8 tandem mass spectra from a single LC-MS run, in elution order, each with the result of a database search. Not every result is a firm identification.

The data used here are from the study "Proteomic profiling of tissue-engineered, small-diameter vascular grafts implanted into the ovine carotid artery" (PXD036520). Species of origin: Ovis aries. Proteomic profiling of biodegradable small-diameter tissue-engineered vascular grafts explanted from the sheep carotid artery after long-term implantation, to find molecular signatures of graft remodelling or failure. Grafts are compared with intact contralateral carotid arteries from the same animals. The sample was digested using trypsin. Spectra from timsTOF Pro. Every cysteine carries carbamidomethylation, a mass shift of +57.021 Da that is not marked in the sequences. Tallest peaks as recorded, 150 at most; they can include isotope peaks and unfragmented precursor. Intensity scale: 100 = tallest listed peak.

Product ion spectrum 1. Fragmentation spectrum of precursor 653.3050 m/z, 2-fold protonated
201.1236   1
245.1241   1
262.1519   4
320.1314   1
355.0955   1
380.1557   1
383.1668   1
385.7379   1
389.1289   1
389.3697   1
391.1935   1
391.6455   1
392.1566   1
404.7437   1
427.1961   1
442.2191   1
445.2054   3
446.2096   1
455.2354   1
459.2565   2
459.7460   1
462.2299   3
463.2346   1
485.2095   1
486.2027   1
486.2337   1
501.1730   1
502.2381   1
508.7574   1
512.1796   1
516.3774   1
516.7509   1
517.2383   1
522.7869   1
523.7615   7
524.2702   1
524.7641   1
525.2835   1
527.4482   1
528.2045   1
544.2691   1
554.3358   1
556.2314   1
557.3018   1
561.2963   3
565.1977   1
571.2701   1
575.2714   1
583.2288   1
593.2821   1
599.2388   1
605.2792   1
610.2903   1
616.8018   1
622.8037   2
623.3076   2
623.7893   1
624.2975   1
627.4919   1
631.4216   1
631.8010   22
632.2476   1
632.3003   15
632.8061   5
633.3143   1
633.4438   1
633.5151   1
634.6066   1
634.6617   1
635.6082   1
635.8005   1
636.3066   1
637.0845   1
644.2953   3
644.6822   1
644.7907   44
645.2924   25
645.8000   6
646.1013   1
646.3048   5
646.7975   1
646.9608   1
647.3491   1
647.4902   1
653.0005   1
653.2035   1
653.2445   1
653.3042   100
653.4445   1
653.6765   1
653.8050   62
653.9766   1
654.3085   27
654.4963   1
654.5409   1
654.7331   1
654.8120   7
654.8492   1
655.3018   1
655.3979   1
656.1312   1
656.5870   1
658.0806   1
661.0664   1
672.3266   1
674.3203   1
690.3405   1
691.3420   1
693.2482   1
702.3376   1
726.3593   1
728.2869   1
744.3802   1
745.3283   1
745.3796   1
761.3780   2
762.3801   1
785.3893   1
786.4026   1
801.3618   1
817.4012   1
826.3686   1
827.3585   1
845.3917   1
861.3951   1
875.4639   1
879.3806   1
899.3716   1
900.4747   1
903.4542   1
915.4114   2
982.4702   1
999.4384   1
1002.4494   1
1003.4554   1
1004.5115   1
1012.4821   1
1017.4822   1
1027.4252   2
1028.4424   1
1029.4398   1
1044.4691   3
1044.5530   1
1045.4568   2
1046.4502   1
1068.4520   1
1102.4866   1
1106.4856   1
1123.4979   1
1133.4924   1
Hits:
- [+43.0058]-SEERAEVAESR (confidence 0.85)
Precursor error: -0.2 ppm | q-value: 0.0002 | Neutral mass: 1304.595 Da
What each peak is: 262.1519 y(2), 391.1935 y(3), 462.2299 y(4), 561.2963 y(5), 690.3405 y(6), 761.3780 y(7), 523.7615 y(9)^2, 389.1289 b(3), 915.4114 b(8), 1044.4691 b(9), 245.1241 y(2)-17, 445.2054 y(4)-17, 544.2691 y(5)-17, 672.3266 y(6)-18, 528.2045 b(4)-17, 599.2388 b(5)-17, 728.2869 b(6)-17, 826.3686 b(7)-18, 827.3585 b(7)-17, 1027.4252 b(9)-17, 644.2953 precursor-18^2, 644.7907 precursor-17^2, 653.3042 precursor^2, 486.2337 internal EERA, 446.2096 y(4)-17 isotope, 463.2346 y(4) isotope, 645.2924 precursor-17^2 isotope, 645.8000 precursor-17^2 2nd isotope, 646.3048 precursor-17^2 3rd isotope, 653.8050 precursor^2 isotope, 654.3085 precursor^2 2nd isotope, 691.3420 y(6) isotope, 762.3801 y(7) isotope

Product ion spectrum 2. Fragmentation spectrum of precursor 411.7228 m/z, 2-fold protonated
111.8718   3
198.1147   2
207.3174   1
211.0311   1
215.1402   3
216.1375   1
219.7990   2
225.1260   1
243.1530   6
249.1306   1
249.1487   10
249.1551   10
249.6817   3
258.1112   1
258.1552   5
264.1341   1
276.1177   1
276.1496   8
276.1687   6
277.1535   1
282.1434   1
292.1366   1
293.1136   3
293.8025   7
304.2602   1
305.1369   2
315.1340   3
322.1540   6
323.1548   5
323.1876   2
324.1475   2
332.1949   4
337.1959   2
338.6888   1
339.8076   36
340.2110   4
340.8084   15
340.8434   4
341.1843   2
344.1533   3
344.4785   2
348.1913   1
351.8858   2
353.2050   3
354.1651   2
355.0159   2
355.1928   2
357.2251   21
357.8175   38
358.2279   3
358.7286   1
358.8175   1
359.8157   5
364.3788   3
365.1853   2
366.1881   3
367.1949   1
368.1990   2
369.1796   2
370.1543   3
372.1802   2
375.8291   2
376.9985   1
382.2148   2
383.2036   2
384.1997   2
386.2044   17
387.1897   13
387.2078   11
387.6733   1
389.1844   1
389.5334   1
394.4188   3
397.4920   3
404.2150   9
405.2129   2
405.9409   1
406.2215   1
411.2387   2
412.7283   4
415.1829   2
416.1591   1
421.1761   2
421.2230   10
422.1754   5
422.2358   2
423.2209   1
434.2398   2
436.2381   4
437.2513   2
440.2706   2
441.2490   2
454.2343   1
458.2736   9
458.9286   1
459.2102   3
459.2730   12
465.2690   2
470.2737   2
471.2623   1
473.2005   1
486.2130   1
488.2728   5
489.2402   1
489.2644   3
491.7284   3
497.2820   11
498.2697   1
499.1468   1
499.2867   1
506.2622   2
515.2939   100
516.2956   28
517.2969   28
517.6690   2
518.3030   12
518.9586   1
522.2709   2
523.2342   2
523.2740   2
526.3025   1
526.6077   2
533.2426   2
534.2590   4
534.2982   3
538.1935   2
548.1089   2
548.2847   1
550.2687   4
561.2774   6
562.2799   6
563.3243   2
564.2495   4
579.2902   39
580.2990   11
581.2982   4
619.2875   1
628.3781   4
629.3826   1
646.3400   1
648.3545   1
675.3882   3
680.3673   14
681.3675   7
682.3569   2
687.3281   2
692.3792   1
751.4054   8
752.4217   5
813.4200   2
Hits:
- AAYLQEK (confidence 0.75)
Neutral mass: 821.431 Da
What each peak is: 404.2150 y(3), 517.2969 y(4), 680.3673 y(5), 751.4054 y(6), 386.2044 y(3)-18, 387.1897 y(3)-17, 499.2867 y(4)-18, 518.3030 y(4) isotope, 681.3675 y(5) isotope

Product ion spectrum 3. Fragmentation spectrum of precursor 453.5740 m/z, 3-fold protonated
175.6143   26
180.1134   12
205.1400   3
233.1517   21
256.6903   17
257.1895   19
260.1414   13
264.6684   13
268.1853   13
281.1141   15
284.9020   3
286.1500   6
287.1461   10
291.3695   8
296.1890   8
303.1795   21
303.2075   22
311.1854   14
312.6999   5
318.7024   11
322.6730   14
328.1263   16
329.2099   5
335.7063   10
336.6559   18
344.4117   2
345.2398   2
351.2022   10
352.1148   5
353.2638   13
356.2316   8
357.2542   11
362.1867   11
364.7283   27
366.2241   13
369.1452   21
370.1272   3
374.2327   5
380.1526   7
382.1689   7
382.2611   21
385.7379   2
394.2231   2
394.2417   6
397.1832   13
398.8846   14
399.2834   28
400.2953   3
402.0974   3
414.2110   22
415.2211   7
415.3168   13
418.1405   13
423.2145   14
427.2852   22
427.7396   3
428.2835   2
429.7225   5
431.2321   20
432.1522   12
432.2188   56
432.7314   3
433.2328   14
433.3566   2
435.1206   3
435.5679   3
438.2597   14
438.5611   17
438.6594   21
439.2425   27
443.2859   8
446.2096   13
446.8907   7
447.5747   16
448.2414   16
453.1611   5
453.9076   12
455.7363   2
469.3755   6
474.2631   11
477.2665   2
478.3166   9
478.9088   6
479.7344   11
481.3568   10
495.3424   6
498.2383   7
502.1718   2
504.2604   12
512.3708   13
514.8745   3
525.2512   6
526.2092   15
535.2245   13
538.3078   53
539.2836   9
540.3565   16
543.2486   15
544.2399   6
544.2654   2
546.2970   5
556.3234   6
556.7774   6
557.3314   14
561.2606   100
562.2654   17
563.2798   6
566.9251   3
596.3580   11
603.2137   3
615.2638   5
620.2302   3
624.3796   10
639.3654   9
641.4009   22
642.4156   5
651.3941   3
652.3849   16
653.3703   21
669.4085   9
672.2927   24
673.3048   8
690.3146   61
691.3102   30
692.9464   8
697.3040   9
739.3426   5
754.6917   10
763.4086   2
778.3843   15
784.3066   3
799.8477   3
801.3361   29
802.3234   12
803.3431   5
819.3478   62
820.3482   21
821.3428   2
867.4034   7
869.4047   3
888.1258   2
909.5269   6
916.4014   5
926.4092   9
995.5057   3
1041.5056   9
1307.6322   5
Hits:
- RK[+43.0058]VLEEEEQR (confidence 0.55)
- [+43.0058]-RKVLEEEEQR (confidence 0.35)
The peaks do not settle the modification site.
Neutral mass: 1357.700 Da
What each peak is for the leading candidate: 303.1795 y(2), 432.2188 y(3), 561.2606 y(4), 690.3146 y(5), 819.3478 y(6), 427.2852 b(3), 540.3565 b(4), 669.4085 b(5), 286.1500 y(2)-17, 414.2110 y(3)-18, 543.2486 y(4)-18, 544.2399 y(4)-17, 672.2927 y(5)-18, 336.6559 y(5)-18^2, 801.3361 y(6)-18, 802.3234 y(6)-17, 311.1854 b(2)-17, 205.1400 b(3)-18^2, 651.3941 b(5)-18, 652.3849 b(5)-17, 455.7363 b(7)-17^2, 399.2834 a(3), 512.3708 a(4), 447.5747 precursor-18^3, 562.2654 y(4) isotope, 820.3482 y(6) isotope

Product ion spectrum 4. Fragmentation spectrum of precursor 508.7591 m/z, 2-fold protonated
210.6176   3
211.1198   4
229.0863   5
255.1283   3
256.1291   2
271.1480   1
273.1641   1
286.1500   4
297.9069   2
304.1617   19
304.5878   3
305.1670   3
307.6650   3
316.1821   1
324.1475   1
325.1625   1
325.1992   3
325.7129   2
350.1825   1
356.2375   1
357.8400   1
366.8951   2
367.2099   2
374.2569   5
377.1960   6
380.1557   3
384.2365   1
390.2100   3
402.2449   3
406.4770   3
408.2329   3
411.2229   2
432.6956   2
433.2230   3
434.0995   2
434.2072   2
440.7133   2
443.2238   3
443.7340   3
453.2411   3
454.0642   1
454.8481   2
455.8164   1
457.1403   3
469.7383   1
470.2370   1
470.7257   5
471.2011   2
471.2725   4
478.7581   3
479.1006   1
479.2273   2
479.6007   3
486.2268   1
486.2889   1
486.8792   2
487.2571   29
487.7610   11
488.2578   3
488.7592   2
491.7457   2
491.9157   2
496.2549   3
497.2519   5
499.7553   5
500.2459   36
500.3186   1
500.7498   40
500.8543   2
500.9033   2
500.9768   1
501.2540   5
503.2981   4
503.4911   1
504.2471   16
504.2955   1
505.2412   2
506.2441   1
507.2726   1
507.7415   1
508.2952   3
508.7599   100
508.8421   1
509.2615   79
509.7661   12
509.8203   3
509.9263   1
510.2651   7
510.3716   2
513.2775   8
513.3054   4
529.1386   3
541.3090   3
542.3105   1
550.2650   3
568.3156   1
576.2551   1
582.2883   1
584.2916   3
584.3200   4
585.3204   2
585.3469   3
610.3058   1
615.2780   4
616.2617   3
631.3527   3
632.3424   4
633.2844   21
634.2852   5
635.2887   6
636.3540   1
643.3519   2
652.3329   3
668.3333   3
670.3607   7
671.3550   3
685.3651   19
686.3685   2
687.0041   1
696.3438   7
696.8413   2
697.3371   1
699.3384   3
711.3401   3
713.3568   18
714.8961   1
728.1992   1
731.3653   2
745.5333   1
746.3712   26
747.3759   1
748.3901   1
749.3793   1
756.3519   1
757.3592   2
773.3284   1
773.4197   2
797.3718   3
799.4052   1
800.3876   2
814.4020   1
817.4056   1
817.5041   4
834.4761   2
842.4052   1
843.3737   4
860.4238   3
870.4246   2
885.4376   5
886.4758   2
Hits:
- [+43.0058]-ARLEAEER (confidence 0.90)
Precursor error: -1.0 ppm | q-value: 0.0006 | Neutral mass: 1015.504 Da
What each peak is: 304.1617 y(2), 504.2471 y(4), 633.2844 y(5), 746.3712 y(6), 271.1480 b(2), 384.2365 b(3), 513.2775 b(4), 584.3200 b(5), 713.3568 b(6), 842.4052 b(7), 286.1500 y(2)-18, 486.2268 y(4)-18, 615.2780 y(5)-18, 616.2617 y(5)-17, 885.4376 y(7)-17, 443.2238 y(7)-17^2, 367.2099 b(3)-17, 496.2549 b(4)-17, 356.2375 a(3), 685.3651 a(6), 814.4020 a(7), 499.7553 precursor-18^2, 500.2459 precursor-17^2, 508.7599 precursor^2, 305.1670 y(2) isotope, 500.7498 precursor-17^2 isotope, 509.2615 precursor^2 isotope, 509.7661 precursor^2 2nd isotope, 510.2651 precursor^2 3rd isotope, 585.3204 b(5) isotope, 634.2852 y(5) isotope, 686.3685 a(6) isotope, 747.3759 y(6) isotope

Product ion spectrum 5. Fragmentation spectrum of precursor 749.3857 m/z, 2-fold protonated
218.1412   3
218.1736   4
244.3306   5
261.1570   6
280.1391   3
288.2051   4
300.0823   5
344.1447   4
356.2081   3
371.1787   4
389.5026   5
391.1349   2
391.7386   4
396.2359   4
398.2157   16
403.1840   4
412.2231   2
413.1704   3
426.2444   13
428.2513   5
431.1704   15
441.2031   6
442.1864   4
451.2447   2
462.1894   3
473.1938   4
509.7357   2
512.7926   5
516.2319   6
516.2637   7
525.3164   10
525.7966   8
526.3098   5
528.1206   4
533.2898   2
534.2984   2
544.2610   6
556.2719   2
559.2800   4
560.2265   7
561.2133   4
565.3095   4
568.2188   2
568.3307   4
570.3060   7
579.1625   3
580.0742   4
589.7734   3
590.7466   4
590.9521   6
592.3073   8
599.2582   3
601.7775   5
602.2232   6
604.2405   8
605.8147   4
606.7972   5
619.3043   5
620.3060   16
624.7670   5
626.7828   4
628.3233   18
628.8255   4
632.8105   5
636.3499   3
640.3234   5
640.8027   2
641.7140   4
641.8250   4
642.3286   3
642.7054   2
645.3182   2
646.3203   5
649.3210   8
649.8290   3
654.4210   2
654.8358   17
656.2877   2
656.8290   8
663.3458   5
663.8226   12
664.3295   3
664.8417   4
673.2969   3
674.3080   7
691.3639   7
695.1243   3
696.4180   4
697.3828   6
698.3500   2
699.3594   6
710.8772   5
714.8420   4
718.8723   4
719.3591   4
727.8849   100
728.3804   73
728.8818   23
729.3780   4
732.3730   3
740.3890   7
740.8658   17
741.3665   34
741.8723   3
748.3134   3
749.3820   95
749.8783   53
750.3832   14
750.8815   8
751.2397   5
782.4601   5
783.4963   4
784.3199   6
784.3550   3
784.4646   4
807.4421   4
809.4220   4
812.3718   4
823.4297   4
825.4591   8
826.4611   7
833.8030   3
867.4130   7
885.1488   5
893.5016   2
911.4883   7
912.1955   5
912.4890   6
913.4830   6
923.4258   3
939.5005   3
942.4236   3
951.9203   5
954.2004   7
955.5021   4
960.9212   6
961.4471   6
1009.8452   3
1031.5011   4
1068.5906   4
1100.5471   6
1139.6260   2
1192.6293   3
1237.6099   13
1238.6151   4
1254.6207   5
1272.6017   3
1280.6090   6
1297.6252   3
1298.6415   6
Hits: no confident match
Neutral mass: 1496.757 Da

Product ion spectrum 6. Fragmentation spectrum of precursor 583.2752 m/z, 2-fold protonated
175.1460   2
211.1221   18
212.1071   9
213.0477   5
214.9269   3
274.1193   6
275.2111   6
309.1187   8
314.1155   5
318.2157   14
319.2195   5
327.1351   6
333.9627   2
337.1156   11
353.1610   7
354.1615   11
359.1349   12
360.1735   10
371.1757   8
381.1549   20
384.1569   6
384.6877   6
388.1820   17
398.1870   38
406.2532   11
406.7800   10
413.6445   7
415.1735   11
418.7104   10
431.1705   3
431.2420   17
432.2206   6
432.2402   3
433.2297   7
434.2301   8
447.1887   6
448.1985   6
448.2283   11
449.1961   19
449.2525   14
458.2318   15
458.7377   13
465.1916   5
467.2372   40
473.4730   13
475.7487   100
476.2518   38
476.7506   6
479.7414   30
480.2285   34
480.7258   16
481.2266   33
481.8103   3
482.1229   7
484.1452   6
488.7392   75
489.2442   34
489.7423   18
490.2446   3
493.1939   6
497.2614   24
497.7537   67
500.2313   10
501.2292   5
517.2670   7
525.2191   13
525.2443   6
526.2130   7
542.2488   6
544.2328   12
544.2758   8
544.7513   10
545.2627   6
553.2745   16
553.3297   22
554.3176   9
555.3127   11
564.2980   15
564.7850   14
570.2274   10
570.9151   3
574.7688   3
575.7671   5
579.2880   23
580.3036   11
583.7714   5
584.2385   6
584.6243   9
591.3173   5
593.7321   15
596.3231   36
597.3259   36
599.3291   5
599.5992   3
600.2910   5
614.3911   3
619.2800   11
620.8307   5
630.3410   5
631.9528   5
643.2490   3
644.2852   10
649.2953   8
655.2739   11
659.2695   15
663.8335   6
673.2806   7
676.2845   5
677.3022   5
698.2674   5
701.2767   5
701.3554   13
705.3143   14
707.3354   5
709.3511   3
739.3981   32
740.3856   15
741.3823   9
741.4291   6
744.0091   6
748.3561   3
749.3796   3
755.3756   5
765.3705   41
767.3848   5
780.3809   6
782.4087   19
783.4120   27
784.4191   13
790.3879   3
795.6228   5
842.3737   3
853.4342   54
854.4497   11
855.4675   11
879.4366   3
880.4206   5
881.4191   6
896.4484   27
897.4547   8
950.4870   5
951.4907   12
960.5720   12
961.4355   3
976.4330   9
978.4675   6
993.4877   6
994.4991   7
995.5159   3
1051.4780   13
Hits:
- GDPNWFMK[+43.0058]K (confidence 0.80)
- GDPNWFMKK[+43.0058] (confidence 0.10)
The peaks do not settle the modification site.
Neutral mass: 1164.536 Da
What each peak is for the leading candidate: 318.2157 y(2), 449.2525 y(3), 596.3231 y(4), 782.4087 y(5), 896.4484 y(6), 993.4877 y(7), 497.2614 y(7)^2, 384.1569 b(4), 570.2274 b(5), 431.2420 y(3)-18, 432.2206 y(3)-17, 579.2880 y(4)-17, 765.3705 y(5)-17, 879.4366 y(6)-17, 488.7392 y(7)-17^2, 574.7688 precursor-17^2, 398.1870 internal PNW, 448.1985 internal NWF, 319.2195 y(2) isotope, 489.2442 y(7)-17^2 isotope, 489.7423 y(7)-17^2 2nd isotope, 490.2446 y(7)-17^2 3rd isotope, 897.4547 y(6) isotope, 994.4991 y(7) isotope

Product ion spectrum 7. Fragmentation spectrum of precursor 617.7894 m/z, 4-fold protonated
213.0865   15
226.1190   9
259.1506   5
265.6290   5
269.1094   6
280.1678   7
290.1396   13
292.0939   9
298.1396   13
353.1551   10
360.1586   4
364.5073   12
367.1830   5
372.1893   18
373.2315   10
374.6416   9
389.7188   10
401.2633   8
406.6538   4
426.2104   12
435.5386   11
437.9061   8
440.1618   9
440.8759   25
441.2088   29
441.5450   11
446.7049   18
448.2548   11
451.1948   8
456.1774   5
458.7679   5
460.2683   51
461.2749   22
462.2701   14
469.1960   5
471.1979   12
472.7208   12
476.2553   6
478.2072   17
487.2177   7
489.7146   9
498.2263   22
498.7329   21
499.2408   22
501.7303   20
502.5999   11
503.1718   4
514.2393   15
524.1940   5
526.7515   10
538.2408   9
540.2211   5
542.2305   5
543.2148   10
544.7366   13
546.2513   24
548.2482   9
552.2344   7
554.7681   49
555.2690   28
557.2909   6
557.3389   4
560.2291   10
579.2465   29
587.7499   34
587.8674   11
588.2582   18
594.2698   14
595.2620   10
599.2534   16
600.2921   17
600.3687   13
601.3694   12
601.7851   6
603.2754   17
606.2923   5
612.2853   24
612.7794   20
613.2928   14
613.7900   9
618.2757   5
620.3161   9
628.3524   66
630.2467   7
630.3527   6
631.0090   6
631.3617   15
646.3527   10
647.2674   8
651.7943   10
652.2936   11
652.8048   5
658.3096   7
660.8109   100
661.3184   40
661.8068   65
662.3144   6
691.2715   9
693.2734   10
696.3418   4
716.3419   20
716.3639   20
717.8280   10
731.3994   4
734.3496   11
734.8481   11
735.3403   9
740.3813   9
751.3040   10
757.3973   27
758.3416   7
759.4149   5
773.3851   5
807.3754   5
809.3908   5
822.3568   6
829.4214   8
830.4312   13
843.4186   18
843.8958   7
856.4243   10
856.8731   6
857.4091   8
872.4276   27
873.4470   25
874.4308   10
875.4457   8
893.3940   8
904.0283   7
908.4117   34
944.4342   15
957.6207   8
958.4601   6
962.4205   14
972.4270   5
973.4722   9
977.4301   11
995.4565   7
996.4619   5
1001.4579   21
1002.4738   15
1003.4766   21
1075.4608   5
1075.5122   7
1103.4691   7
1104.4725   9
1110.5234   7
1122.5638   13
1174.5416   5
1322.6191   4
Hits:
- [+43.0058]-LRFPAEDEFPDLSGHNNHMAK (confidence 0.80)
Neutral mass: 2467.128 Da
What each peak is: 600.2921 y(5), 908.4117 y(8), 995.4565 y(9), 498.2263 y(9)^2, 554.7681 y(10)^2, 612.2853 y(11)^2, 660.8109 y(12)^2, 440.8759 y(12)^3, 734.3496 y(13)^2, 460.2683 b(3), 628.3524 b(5), 757.3973 b(6), 872.4276 b(7), 1001.4579 b(8), 809.3908 b(14)^2, 977.4301 y(9)-18, 489.7146 y(9)-17^2, 546.2513 y(10)-17^2, 603.2754 y(11)-18^2, 651.7943 y(12)-18^2, 652.2936 y(12)-17^2, 740.3813 b(6)-17, 973.4722 a(8), 298.1396 internal PAE, 360.1586 internal FPD, 441.2088 y(12)^3 isotope, 441.5450 y(12)^3 2nd isotope, 461.2749 b(3) isotope, 555.2690 y(10)^2 isotope, 661.3184 y(12)^2 isotope, 734.8481 y(13)^2 isotope, 996.4619 y(9) isotope

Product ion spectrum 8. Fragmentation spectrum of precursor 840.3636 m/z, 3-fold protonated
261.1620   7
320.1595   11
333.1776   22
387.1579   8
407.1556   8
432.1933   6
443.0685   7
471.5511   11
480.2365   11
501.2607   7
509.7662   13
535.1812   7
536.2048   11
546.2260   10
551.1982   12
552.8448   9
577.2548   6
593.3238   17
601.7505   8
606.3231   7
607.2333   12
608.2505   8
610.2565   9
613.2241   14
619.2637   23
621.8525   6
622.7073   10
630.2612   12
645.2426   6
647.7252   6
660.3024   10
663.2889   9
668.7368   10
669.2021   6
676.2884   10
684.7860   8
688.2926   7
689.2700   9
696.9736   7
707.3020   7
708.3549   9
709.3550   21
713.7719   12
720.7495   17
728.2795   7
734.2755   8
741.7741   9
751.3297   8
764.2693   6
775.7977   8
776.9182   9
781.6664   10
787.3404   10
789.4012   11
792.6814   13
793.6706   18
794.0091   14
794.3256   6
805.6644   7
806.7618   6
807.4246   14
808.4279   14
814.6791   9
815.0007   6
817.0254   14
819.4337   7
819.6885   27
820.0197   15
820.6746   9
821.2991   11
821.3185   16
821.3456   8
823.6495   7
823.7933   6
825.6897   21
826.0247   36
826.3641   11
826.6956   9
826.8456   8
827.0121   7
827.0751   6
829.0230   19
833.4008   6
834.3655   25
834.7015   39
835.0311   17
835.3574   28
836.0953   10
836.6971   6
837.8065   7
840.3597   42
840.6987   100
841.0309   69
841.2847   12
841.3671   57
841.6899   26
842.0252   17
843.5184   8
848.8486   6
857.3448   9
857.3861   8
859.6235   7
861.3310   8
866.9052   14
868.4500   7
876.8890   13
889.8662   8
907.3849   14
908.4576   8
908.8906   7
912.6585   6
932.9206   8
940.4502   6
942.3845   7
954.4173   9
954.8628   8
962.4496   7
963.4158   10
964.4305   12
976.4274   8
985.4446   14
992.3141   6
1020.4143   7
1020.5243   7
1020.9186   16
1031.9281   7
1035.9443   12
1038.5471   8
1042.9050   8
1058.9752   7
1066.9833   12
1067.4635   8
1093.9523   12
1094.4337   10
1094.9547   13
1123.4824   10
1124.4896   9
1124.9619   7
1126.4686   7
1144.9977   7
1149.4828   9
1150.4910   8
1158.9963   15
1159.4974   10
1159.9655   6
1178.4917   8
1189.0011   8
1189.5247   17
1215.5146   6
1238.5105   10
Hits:
- AAEDYGVTKTDM[+15.9949]FQTVDLFEGK, carrying a calcium ion in place of two protons (+37.947 Da) at an undetermined site (confidence 0.40)
Neutral mass: 2518.069 Da
What each peak is: 333.1776 y(3), 480.2365 y(4), 593.3238 y(5), 708.3549 y(6), 807.4246 y(7), 908.4576 y(8), 907.3849 y(15)^2, 985.4446 y(17)^2, 1066.9833 y(18)^2, 1189.0011 y(20)^2, 387.1579 b(4), 607.2333 b(6), 1020.4143 b(18)^2, 1093.9523 b(19)^2, 789.4012 y(7)-18, 509.7662 y(9)-18^2, 976.4274 y(17)-18^2, 1215.5146 y(21)-18^2, 688.2926 b(7)-18, 954.8628 b(17)-18^2, 1149.4828 b(20)-18^2, 1178.4917 b(21)-17^2, 834.3655 precursor-18^3, 320.1595 internal YGV, 808.4279 y(7) isotope, 834.7015 precursor-18^3 isotope, 835.0311 precursor-18^3 2nd isotope, 1020.9186 b(18)^2 isotope